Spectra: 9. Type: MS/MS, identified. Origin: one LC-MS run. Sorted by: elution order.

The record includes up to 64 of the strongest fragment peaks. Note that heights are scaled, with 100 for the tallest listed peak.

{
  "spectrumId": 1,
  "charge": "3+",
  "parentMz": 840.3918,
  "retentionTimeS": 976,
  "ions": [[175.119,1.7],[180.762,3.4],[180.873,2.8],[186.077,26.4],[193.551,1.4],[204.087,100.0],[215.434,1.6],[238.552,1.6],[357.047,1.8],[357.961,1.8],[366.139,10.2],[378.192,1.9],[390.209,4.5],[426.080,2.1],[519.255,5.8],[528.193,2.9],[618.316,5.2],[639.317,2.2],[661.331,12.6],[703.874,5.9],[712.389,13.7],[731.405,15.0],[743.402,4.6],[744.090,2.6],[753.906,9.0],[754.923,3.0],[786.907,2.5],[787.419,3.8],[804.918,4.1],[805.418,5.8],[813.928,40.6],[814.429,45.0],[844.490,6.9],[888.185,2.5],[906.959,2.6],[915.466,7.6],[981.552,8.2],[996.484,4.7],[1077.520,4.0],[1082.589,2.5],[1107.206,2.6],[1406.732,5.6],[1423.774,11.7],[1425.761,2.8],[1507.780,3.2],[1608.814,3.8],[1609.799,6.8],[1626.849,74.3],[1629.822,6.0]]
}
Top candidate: IN[Glycan:HexNAc3Hex3]NTHIIVEQSR
Probability correct: 0.90
Ion assignments: y1+ at 175.119 | ox HexNAc-H2O at 186.077 | ox HexNAc at 204.087 | ox HexHexNAc at 366.139 | y3+ at 390.209 | y4+ at 519.255 | ox Hex2HexNAc at 528.193 | y5+ at 618.316 | Y0++ at 712.389 | y6+ at 731.405 | Y1++ at 813.928 | Y1++ isotope at 814.429 | y7+ at 844.490 | Y2++ at 915.466 | y8+ at 981.552 | Y3++ at 996.484 | Y4++ at 1077.520 | y9+ at 1082.589 | Y0+ at 1423.774 | Y1+ at 1626.849

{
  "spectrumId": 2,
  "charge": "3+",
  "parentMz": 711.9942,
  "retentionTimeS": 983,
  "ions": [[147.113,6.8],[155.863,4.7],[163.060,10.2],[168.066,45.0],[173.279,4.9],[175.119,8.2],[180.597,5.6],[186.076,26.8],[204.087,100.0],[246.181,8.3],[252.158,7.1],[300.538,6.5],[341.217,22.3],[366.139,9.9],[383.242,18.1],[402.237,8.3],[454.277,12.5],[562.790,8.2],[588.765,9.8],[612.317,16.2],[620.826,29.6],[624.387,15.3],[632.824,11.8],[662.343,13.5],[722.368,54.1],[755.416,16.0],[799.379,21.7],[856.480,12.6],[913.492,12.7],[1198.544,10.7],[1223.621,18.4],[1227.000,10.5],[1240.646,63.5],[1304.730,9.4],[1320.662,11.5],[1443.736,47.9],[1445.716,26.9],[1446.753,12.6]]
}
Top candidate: VGGN[Glycan:HexNAc2Hex3]GTMGLAHVK selected as M+1
Probability correct: 0.90
Ion assignments: y1+ at 147.113 | ox HexNAc-2H2O at 168.066 | ox HexNAc-H2O at 186.076 | ox HexNAc at 204.087 | y2+ at 246.181 | ox HexHexNAc at 366.139 | y3+ at 383.242 | y4+ at 454.277 | y12-NH3++ at 562.790 | Y0++ at 620.826 | y6+ at 624.387 | Y1++ at 722.368 | y7+ at 755.416 | y8+ at 856.480 | y9+ at 913.492 | Y0+ at 1240.646 | Y1+ at 1443.736

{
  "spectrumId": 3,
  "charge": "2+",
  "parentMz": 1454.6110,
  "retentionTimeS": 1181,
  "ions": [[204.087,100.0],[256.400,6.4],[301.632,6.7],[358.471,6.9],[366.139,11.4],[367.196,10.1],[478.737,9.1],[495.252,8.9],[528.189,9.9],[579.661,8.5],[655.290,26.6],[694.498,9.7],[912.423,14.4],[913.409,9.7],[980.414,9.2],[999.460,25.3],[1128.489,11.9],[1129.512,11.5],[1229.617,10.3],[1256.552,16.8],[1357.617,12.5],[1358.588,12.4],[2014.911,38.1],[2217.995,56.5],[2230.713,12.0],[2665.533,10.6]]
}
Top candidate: IAAC[Carbamidomethyl]N[Glycan:HexNAc2Hex3]QTQESGTVC[Carbamidomethyl]GAGYK selected as M+1
Probability correct: 0.90
Ion assignments: ox HexNAc at 204.087 | ox HexHexNAc at 366.139 | y3+ at 367.196 | y5+ at 495.252 | ox Hex2HexNAc at 528.189 | y6+ at 655.290 | y9+ at 912.423 | y10+ at 999.460 | y11+ at 1128.489 | y12+ at 1256.552 | y13+ at 1357.617 | Y0+ at 2014.911 | Y1+ at 2217.995

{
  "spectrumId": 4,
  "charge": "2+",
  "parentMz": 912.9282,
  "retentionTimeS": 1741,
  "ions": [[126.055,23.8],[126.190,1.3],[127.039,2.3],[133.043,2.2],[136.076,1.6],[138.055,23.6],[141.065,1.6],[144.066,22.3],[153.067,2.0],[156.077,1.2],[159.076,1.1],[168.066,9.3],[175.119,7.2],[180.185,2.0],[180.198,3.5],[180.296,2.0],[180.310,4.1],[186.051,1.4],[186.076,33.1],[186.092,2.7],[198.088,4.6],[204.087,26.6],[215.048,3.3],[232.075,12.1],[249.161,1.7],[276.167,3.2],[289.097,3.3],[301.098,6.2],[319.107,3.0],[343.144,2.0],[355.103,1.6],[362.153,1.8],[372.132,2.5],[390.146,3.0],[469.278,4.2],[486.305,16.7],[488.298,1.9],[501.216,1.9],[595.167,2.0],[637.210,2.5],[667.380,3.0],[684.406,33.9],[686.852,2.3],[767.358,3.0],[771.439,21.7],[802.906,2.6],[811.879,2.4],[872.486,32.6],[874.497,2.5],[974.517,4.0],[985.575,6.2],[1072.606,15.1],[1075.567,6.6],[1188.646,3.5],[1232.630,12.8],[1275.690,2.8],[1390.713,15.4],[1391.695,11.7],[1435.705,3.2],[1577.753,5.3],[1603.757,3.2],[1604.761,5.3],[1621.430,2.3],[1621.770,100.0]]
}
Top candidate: AC[Carbamidomethyl]GTC[Carbamidomethyl]SLTSPTPLTR, carrying O-linked sugar of composition HexNAc1 (+203.079 Da) at an undetermined site
Probability correct: 0.90
Ion assignments: Imm-C(cam) at 133.043 | ox HexNAc fragment at 138.055 | internal-GT-H2O at 141.065 | ox HexNAc fragment at 144.066 | internal-GT at 159.076 | ox HexNAc-2H2O at 168.066 | y1+ at 175.119 | ox HexNAc-H2O at 186.076 | ox HexNAc at 204.087 | b2+ at 232.075 | y2+ at 276.167 | b3+ at 289.097 | internal-C[Carbamidomethyl]GT-H2O at 301.098 | internal-C[Carbamidomethyl]GT at 319.107 | a4+ at 362.153 | b4-H2O+ at 372.132 | b4+ at 390.146 | y4-NH3+ at 469.278 | y4+ at 486.305 | b6+ at 637.210 | y6-NH3+ at 667.380 | y6+ at 684.406 | y13-H2O++ at 686.852 | y14-NH3++ at 767.358 | y7+ at 771.439 | y8+ at 872.486 | y9+ at 985.575 | y10+ at 1072.606 | y11+ at 1232.630 | y13+ at 1390.713 | Y0+ at 1621.770

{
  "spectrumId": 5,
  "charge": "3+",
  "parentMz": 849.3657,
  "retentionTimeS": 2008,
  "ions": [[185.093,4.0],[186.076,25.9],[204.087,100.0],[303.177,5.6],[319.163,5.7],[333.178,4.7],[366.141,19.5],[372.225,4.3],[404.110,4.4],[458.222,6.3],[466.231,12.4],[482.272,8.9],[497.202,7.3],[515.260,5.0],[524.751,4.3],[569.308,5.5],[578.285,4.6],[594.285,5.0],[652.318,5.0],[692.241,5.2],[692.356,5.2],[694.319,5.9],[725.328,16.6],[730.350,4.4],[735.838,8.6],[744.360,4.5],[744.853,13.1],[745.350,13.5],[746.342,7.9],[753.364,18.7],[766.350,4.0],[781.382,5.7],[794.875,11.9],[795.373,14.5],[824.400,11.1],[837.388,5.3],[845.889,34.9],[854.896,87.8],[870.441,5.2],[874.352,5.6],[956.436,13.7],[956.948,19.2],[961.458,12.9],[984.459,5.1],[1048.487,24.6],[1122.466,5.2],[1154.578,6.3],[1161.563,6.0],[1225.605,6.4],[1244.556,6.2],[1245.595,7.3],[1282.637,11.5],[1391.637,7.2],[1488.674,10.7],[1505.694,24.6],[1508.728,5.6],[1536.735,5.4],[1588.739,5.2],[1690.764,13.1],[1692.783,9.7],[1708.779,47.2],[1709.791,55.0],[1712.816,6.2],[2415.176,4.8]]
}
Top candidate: ETNLSHVMQFGDK plus an N-glycan near 1038 Da; its composition is open, taking the precursor as the M+2 isotope peak
Probability correct: 0.90
Ion assignments: ox HexNAc-H2O at 186.076 | ox HexNAc at 204.087 | y3+ at 319.163 | ox HexHexNAc at 366.141 | b4+ at 458.222 | y4+ at 466.231 | y9++ at 524.751 | y5+ at 594.285 | y6+ at 725.328 | Y0++ at 753.364 | b7+ at 781.382 | y7+ at 824.400 | Y1++ at 854.896 | Y2++ at 956.436 | y8+ at 961.458 | y9+ at 1048.487 | y10+ at 1161.563 | b11+ at 1244.556 | Y0+ at 1505.694 | Y1+ at 1708.779 | Y1+ isotope at 1709.791

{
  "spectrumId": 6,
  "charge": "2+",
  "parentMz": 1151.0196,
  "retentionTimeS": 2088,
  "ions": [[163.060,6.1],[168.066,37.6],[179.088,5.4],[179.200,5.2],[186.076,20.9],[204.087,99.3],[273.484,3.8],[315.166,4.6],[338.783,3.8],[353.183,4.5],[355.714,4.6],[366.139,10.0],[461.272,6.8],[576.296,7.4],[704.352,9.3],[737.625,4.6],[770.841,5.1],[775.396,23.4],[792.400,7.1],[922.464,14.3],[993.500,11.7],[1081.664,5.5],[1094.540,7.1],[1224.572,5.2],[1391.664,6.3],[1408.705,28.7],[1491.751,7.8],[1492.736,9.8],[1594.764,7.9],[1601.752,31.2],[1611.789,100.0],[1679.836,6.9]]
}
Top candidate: SN[Glycan:HexNAc2Hex3]LTAFAQDSNIK
Probability correct: 0.90
Ion assignments: ox HexNAc-2H2O at 168.066 | ox HexNAc-H2O at 186.076 | ox HexNAc at 204.087 | b3+ at 315.166 | ox HexHexNAc at 366.139 | y4+ at 461.272 | y5+ at 576.296 | y6+ at 704.352 | y7+ at 775.396 | y8+ at 922.464 | y9+ at 993.500 | y10+ at 1094.540 | Y0+ at 1408.705 | Y1+ at 1611.789

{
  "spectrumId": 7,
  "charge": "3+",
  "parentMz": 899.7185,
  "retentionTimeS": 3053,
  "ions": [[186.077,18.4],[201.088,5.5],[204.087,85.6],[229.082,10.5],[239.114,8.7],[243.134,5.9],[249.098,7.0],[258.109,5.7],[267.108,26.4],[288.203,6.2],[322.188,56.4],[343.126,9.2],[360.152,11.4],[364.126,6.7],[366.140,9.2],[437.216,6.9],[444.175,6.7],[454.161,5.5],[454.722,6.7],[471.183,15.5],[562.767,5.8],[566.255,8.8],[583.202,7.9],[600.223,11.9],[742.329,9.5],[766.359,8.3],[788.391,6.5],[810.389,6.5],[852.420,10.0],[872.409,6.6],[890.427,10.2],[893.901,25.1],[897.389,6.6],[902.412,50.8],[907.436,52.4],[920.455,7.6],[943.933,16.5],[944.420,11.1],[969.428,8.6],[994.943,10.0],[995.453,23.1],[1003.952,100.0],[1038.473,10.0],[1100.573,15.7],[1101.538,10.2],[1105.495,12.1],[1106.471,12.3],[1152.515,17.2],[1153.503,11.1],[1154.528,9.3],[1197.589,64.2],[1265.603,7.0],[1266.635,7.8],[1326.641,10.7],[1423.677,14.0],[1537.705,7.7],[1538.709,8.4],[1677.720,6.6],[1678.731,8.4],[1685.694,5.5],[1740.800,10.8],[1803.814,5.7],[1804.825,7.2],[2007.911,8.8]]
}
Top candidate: HEN[Glycan:HexNAc2Hex3]GTINMPMIEDFR selected as M+1
Probability correct: 0.90
Ion assignments: ox HexNAc-H2O at 186.077 | ox HexNAc at 204.087 | a2+ at 239.114 | internal-IE at 243.134 | b2-H2O+ at 249.098 | b2+ at 267.108 | y2+ at 322.188 | b3-NH3+ at 364.126 | ox HexHexNAc at 366.140 | y3+ at 437.216 | y4+ at 566.255 | b7+ at 766.359 | y6+ at 810.389 | b8+ at 897.389 | Y0++ at 902.412 | y7+ at 907.436 | Y1++ at 1003.952 | y8+ at 1038.473 | Y2++ at 1105.495 | y9+ at 1152.515 | y10+ at 1265.603 | y12+ at 1423.677 | y13+ at 1537.705 | y13+ isotope at 1538.709 | Y0+ at 1803.814 | Y0+ isotope at 1804.825

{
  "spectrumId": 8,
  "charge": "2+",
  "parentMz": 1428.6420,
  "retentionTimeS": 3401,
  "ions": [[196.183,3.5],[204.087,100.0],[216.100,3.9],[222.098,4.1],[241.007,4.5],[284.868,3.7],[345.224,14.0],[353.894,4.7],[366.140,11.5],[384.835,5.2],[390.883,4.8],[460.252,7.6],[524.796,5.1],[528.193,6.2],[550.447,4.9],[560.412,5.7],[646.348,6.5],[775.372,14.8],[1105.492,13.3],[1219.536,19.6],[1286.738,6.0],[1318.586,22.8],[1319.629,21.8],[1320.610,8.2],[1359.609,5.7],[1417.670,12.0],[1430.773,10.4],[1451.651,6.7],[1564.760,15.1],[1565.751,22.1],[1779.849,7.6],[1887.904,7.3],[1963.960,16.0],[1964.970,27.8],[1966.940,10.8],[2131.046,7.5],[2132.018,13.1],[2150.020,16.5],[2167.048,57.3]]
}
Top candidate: N[Glycan:HexNAc2Hex3]ATLFVVNSQDEWDAVR
Probability correct: 0.90
Ion assignments: ox HexNAc at 204.087 | y3+ at 345.224 | ox HexHexNAc at 366.140 | y4+ at 460.252 | ox Hex2HexNAc at 528.193 | b6+ at 646.348 | y6+ at 775.372 | y9+ at 1105.492 | y10+ at 1219.536 | y11+ at 1318.586 | y12+ at 1417.670 | Y0+ at 1963.960 | Y0+ isotope at 1964.970 | Y1+ at 2167.048

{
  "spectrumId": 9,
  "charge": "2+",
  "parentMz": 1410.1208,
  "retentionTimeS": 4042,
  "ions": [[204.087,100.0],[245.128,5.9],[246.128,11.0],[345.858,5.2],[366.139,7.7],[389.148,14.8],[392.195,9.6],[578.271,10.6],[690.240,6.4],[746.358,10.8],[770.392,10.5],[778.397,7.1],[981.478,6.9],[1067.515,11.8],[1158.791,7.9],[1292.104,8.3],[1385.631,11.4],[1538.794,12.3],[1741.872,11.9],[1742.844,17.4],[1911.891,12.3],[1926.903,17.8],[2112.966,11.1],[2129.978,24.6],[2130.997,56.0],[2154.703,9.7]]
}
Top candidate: C[Carbamidomethyl]IDPFIN[Glycan:HexNAc2Hex3]STTSLWNMK
Probability correct: 0.90
Ion assignments: ox HexNAc at 204.087 | internal-PF at 245.128 | a2+ at 246.128 | ox HexHexNAc at 366.139 | b3+ at 389.148 | y3+ at 392.195 | y4+ at 578.271 | b6+ at 746.358 | y6+ at 778.397 | y9+ at 1067.515 | y13+ at 1538.794 | Y0+ at 1926.903 | Y1+ at 2129.978 | Y1+ isotope at 2130.997

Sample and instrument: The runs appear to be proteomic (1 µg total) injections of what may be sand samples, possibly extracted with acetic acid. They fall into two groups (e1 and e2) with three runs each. Peptides were produced with trypsin as the protease. Which fragmentation method? HCD.